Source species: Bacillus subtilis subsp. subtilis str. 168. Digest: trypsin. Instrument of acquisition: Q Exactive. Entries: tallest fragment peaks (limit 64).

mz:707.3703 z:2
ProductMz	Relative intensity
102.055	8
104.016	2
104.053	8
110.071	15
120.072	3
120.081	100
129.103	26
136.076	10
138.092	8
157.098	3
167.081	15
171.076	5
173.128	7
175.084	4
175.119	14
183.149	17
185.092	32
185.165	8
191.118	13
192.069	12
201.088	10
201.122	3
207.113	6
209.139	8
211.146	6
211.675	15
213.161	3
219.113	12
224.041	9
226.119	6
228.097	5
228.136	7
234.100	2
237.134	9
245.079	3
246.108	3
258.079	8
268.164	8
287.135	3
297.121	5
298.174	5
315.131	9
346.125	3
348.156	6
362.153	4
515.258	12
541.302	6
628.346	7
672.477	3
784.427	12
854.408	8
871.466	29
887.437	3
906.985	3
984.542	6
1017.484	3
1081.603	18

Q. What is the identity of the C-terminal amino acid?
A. R = arginine.

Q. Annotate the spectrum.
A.
m/z 175.119: y1
m/z 515.258: y5
m/z 628.346: y6
m/z 784.427: y8
m/z 871.466: y9
m/z 984.542: y10
m/z 1081.603: y11
m/z 541.302: y11^2
m/z 246.108: b3
m/z 287.135: y2-NH3
m/z 228.097: b3-H2O
m/z 315.131: b4-H2O
m/z 268.164: internal-LGP
m/z 298.174: internal-SPI
m/z 102.055: imm E

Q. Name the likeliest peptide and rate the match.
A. {"SGTSPISGVLGPGER": "99%"}

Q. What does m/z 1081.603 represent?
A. For m/z 1081.603, the assignment is y11: the last 11 residues (PISGVLGPGER), charge 1+.